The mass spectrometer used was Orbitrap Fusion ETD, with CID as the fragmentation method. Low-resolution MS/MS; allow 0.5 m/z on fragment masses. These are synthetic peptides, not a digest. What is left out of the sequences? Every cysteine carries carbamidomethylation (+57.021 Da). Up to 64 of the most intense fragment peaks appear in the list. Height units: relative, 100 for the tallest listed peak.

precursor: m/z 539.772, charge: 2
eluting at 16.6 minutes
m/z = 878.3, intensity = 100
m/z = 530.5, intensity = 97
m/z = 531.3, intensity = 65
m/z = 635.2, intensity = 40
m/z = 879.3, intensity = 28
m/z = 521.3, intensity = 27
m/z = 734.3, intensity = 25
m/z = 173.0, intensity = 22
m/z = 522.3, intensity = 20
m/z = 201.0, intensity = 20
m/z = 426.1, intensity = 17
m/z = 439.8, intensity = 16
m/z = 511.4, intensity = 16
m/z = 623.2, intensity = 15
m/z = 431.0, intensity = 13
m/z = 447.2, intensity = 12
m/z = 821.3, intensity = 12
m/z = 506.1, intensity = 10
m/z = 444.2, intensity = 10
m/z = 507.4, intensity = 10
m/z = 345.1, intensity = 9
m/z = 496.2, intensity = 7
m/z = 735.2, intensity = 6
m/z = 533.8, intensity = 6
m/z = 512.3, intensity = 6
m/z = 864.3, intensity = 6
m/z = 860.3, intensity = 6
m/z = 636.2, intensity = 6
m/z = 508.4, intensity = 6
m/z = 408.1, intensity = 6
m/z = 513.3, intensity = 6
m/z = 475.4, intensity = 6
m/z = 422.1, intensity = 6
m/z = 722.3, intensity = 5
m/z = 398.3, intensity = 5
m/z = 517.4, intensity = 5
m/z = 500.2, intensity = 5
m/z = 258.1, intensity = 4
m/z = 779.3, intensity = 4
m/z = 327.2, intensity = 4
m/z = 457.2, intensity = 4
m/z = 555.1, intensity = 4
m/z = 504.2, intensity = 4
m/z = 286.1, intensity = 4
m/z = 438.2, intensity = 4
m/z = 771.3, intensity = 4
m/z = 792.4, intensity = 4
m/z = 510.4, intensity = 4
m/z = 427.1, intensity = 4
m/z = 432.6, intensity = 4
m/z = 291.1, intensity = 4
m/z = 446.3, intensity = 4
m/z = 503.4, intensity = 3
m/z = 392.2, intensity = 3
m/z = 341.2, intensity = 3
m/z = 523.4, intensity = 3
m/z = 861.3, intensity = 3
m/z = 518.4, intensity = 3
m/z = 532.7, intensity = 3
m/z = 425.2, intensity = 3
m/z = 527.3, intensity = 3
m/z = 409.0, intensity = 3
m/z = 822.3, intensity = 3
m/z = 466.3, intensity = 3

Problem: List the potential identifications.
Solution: SLGSVENTSGK (confidence 99%)

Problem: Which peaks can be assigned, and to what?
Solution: a2 = 173.0; b2 = 201.0; b3 = 258.1; y3 = 291.1; b4 = 345.1; y4 = 392.2; b5-H2O = 426.1; b5-H2O+i = 427.1; y9^2 = 439.8; b5 = 444.2; y10^2 = 496.2; y5 = 506.1; parent-H2O^2 = 530.5; b6-H2O = 555.1; y6 = 635.2; y6+i = 636.2; y7 = 734.3; y7+i = 735.2; b8-NH3 = 771.3; y8 = 821.3; y8+i = 822.3; y9-H2O = 860.3; y9 = 878.3; y9+i = 879.3

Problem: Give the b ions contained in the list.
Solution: b2, b3, b4 and b5.

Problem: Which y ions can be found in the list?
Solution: y3, y4, y5, y6, y7, y8, y9 and y10.

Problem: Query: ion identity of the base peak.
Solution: m/z 878.3: y9, the last 9 residues (GSVENTSGK), charge 1+.